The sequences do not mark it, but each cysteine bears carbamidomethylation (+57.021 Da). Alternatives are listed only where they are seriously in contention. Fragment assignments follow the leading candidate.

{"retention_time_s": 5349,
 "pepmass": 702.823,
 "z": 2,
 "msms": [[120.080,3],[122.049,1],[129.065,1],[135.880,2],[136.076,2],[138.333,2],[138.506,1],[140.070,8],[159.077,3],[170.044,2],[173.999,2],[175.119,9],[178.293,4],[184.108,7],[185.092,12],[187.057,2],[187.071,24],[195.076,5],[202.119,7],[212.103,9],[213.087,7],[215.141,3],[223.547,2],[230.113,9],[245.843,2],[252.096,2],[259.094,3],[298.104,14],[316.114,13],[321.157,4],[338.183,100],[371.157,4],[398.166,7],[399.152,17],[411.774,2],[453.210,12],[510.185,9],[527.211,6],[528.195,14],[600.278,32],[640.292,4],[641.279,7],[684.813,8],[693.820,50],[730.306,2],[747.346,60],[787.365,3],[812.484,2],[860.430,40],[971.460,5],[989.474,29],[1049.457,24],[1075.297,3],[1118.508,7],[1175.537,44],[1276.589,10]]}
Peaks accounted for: 175.119 [y1], 338.183 [y2], 453.210 [y3], 600.278 [y4], 747.346 [y5], 860.430 [y6], 989.474 [y7], 1118.508 [y8], 1175.537 [y9], 1276.589 [y10], 230.113 [b2], 321.157 [y2-NH3], 971.460 [y7-H2O], 212.103 [b2-H2O], 213.087 [b2-NH3], 398.166 [b4-H2O], 399.152 [b4-NH3], 527.211 [b5-H2O], 528.195 [b5-NH3], 640.292 [b6-H2O], 641.279 [b6-NH3], 787.365 [b7-H2O], 1049.457 [b9-H2O], 202.119 [a2], 693.820 [parent-H2O^2], 159.077 [int. TG], 187.071 [int. GE], 259.094 [int. EE], 298.104 [int. GEE-H2O], 316.114 [int. GEE], 120.080 [F immonium], 136.076 [Y immonium]
Peptide call: QTGEELFFDYR (99%)
Mods: none
Molecular formula: C64H89N15O21
Share of listed intensity explained: 87%
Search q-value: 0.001
Protein's organism: Homo sapiens
Observed mass: 1403.631 Da
Cleavage: one end was not made by the enzyme
Residues the ladder does not order: none

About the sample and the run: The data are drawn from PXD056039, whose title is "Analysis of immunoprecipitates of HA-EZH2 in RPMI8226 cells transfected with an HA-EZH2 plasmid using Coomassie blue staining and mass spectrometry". The material is from Homo sapiens. Experimental condition: strain: RPMI8226; material: myeloma cell line immunoprecipitate; genotype: transfected with HA-EZH2 plasmid; treatment: anti-HA immunoprecipitation (bait HA-EZH2); extract: anti-HA immunoprecipitate, SDS-PAGE gel band, trypsin digest. Proteolysis: trypsin. Instrument: LTQ Orbitrap; fragmentation: HCD.